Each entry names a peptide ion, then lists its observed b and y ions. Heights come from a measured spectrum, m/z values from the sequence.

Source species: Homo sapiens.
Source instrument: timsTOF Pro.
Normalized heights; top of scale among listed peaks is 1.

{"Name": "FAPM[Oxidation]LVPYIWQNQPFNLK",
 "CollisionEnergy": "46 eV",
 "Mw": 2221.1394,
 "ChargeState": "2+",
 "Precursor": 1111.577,
 "Mz": [675.353,576.285,374.240,463.201,521.308,618.361,746.420,772.406,1476.734,1450.748,935.470,1174.600,988.521,1048.554,1287.684,1547.801,1234.633,1362.692,860.462,1646.869],
 "h": [1.00,0.42,0.34,0.24,0.24,0.24,0.20,0.19,0.19,0.18,0.16,0.14,0.13,0.09,0.09,0.08,0.07,0.07,0.05,0.04],
 "label": ["b6","b5","y3","b4","y4","y5","y6","b7","b12","y11","b8","y9","y8","b9","y10","y12","b10","b11","y7","y13"]}

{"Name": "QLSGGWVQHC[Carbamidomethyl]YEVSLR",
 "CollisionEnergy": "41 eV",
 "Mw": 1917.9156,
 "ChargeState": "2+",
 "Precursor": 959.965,
 "Mz": [856.431,375.235,603.346,766.409,993.490,1290.626,1191.557,474.303,728.373,926.440,1063.499],
 "h": [1.00,0.85,0.47,0.39,0.34,0.29,0.23,0.20,0.19,0.18,0.15],
 "label": ["b8","y3","y5","y6","b9","y10","y9","y4","b7","y7","y8"]}

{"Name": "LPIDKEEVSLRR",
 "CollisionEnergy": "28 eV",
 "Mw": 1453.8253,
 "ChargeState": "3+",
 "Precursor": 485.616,
 "Mz": [671.378,566.309,622.852,508.796,444.304,315.706,444.749,380.227,211.144,1131.612,531.336,630.405,759.447,888.490,1016.585,696.393],
 "h": [1.00,0.85,0.70,0.57,0.25,0.18,0.15,0.15,0.14,0.12,0.11,0.08,0.07,0.07,0.04,0.03],
 "label": ["y11(2+)","y9(2+)","y10(2+)","y8(2+)","y3","y5(2+)","y7(2+)","y6(2+)","b2","y9","y4","y5","y6","y7","y8","b6"]}

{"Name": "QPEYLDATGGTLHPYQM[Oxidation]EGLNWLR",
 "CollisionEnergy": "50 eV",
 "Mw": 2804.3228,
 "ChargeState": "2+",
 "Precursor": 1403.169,
 "Mz": [588.325,1422.683,746.336,1383.654,758.431,1032.463],
 "h": [1.00,0.77,0.66,0.55,0.49,0.23],
 "label": ["y4","y11","b6","b13","y6","b10"]}

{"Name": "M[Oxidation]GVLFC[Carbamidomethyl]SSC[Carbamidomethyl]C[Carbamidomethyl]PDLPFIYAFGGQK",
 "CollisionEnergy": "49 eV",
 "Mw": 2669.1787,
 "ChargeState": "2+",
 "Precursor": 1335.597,
 "Mz": [607.320,536.283,389.214,883.467,770.383,1612.783,898.380,724.316,564.285,1218.441,417.217,811.348,1127.588,1240.672,1452.752],
 "h": [1.00,0.70,0.63,0.58,0.48,0.47,0.46,0.44,0.38,0.37,0.26,0.22,0.10,0.10,0.10],
 "label": ["y6","y5","y4","y8","y7","y14","b8","b6","b5","b10","b4","b7","y10","y11","y13"]}

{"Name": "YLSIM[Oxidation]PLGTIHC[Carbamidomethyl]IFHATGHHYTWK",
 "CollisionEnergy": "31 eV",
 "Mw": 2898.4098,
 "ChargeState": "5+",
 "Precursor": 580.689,
 "Mz": [367.685,333.192,550.767,829.388,434.240,277.155,436.214,364.187,758.389,734.362,597.303,624.306,749.373,1090.036,954.460,1029.490,721.359,928.442],
 "h": [1.00,0.78,0.73,0.69,0.58,0.55,0.55,0.49,0.49,0.48,0.44,0.44,0.41,0.32,0.29,0.24,0.10,0.10],
 "label": ["y5(2+)","y2","y9(2+)","y13(2+)","y3","b2","y6(2+)","b3","b13(2+)","y5","y4","b5","y12(2+)","y18(2+)","y15(2+)","y8","b6","y7"]}

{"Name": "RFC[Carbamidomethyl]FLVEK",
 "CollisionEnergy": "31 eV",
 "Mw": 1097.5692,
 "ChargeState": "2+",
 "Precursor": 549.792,
 "Mz": [724.360,823.428,611.276,464.207,795.407,276.155,375.224,488.308,304.177,952.471],
 "h": [1.00,0.89,0.86,0.74,0.53,0.35,0.29,0.25,0.20,0.06],
 "label": ["b5","b6","b4","b3","y6","y2","y3","y4","b2","b7"]}

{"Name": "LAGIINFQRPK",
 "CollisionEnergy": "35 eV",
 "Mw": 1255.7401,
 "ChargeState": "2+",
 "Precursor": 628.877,
 "Mz": [789.437,902.521,528.325,675.394,242.150,400.267,1072.626,355.234,244.166,1143.663,1015.605,468.318,582.361,1110.642,729.429,1013.589],
 "h": [1.00,0.92,0.41,0.39,0.27,0.22,0.22,0.14,0.06,0.06,0.04,0.04,0.04,0.03,0.03,0.03],
 "label": ["y6","y7","y4","y5","b3","y3","y9","b4","y2","y10","y8","b5","b6","b10","b7","b9"]}

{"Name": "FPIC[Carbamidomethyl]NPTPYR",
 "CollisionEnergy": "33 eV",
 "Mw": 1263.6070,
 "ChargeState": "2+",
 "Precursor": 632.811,
 "Mz": [633.336,518.243,1020.493,632.286,435.235,907.409,245.128,747.378,358.213,536.283,830.387,1117.546],
 "h": [1.00,0.44,0.39,0.37,0.35,0.34,0.32,0.30,0.22,0.19,0.10,0.10],
 "label": ["y5","b4","y8","b5","y3","y7","b2","y6","b3","y4","b7","y9"]}